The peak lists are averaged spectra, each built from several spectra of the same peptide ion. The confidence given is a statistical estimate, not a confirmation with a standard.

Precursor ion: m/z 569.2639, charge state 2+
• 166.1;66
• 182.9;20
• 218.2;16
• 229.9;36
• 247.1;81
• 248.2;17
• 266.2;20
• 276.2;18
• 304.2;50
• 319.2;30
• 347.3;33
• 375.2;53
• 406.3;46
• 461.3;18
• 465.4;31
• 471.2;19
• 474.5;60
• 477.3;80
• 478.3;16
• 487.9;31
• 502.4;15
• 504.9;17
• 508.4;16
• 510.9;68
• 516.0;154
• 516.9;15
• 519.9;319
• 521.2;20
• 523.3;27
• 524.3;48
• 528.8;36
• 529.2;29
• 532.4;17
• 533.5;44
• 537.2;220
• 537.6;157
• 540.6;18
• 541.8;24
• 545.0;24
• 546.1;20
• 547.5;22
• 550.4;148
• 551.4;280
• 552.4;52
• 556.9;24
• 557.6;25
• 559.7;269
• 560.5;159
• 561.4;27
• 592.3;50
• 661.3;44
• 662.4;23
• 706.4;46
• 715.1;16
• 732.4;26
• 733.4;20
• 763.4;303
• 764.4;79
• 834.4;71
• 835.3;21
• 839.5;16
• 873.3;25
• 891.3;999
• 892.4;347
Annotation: 218.2 = y2+ +AK, 319.2 = y3+ +T, 406.3 = y4+ +S, 477.3 = y5+ +A, 592.3 = y6+ +D, 706.4 = y7+ +N, 763.4 = y8+ +G, 834.4 = y9+ +A, 891.3 = y10+ +G, 519.9 = y11++ +M[+15.9949], 247.1 = b2+ +VM[+15.9949], 304.2 = b3+ +G, 375.2 = b4+ +A, 661.3 = b7+ +GND, 732.4 = b8+ +A, 529.2 = b6-NH3+, 347.3 = a4+, 478.3 = y5+ 13C, 662.4 = b7+ 13C, 764.4 = y8+ 13C, 835.3 = y9+ 13C, 892.4 = y10+ 13C
ID: VM[+15.9949]GAGNDASTAK (almost certain, 99%)
PTMs: oxidation on M2
Elemental formula: C44H76N14O19S
Calculated mass: 1136.5132 Da
Protein's organism: Schizosaccharomyces pombe

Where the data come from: The sample analysed here came from Schizosaccharomyces pombe. Fragmentation method: CID. Fragments were measured at unit resolution, so match them within 0.5 m/z.